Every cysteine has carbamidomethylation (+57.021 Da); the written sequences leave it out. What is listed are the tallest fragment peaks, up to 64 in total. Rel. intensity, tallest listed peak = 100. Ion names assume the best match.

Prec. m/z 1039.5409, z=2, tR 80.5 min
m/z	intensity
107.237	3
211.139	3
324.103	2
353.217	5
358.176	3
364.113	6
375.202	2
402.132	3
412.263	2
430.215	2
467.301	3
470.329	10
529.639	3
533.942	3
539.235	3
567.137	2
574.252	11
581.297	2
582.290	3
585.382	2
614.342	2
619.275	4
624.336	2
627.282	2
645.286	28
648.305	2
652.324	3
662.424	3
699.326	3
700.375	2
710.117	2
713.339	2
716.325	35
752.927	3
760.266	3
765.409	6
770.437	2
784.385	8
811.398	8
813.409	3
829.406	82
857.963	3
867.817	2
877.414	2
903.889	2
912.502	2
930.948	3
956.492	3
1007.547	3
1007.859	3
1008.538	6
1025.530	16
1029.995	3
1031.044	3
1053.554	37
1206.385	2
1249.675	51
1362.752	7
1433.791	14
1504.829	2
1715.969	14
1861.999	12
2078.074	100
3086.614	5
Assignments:
y4+ 470.329
y7+ +EGN 770.437
y9+ +GE 956.492
y10+ +P 1053.554
y12+ +PV 1249.675
y13+ +L 1362.752
y14+ +A 1433.791
y15+ +A 1504.829
y15++ 752.927
y18+ +M[Oxidation]PL 1861.999
b3+ +SEM[Oxidation] 364.113
b5+ +PL 574.252
b6+ +A 645.286
b7+ +A 716.325
b8+ +L 829.406
b10+ +PV 1025.530
b6-H2O+ 627.282
b7-CH4SO+ 652.324
b8-CH4SO+ 765.409
b8-H2O+ 811.398
prec-CH4SO++ 1007.547
prec+ 2078.074
int PLAA 353.217
int M[Oxidation]PL 358.176
Candidates, best first:
1. SEM[Oxidation]PLAALPVPGEEGNPLLK	secure, 99%
Modified residues: oxidation on M3; Formula: C92H152N22O30S; Theoretical neutral mass: 2077.0765 Da; Matched intensity: 78%; Bonds covered: 10 of 19; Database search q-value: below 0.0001; From protein: Neutral amino acid transporter B(0) (SLC1A5, Q95JC7); Protein's organism: Bos taurus; Residues whose order the peaks leave open: S1-E2, P4-L5, P9-V10, G12-E13, E14-N16, P17-K20

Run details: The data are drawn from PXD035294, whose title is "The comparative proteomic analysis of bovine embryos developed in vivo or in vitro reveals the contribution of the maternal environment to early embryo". This one is from Bos taurus. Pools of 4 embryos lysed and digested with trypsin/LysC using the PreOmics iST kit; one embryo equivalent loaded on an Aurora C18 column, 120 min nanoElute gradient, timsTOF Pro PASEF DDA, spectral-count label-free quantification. enzyme=trypsin. The measurements were made on timsTOF.